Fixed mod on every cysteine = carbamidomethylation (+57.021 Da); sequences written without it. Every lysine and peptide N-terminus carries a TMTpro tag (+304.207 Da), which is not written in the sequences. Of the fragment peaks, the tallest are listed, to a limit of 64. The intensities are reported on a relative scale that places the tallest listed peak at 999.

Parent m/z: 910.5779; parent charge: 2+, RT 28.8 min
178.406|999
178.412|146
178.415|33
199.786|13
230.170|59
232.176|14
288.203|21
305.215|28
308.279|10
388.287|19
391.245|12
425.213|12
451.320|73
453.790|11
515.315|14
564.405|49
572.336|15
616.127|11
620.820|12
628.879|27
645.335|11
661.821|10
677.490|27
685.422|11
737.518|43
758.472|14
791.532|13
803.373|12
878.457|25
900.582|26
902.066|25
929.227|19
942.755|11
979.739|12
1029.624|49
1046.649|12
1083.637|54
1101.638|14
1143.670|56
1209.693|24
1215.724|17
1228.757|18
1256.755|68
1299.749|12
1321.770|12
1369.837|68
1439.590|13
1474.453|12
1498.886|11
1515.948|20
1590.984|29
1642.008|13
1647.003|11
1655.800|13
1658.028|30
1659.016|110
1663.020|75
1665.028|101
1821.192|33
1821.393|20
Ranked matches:
- KYENILK (99%)
Chemical formula: C66[13C]21H145N13[15N]6O21 | Error: +1.3 ppm | Explained intensity: 24% | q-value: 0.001 | Protein match: Arfaptin-1 (ARFIP1, P53367) | Organism: Homo sapiens | Observed mass: 1819.141 Da | Residues the ladder does not order: none
Ion assignments: 451.32 -> y1, 564.41 -> y2, 677.49 -> y3, 791.53 -> y4, 1083.64 -> y6, 737.52 -> b1, 900.58 -> b2, 1029.62 -> b3, 1143.67 -> b4, 572.34 -> b4^2, 1256.76 -> b5, 628.88 -> b5^2, 1369.84 -> b6, 685.42 -> b6^2, 1228.76 -> a5, 902.07 -> p-NH3^2, 305.22 -> whole tag

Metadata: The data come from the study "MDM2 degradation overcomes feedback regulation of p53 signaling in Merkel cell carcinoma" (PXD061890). Sample source (organism): Homo sapiens. The sample was digested using trypsin. Setup: Orbitrap Fusion Lumos, HCD.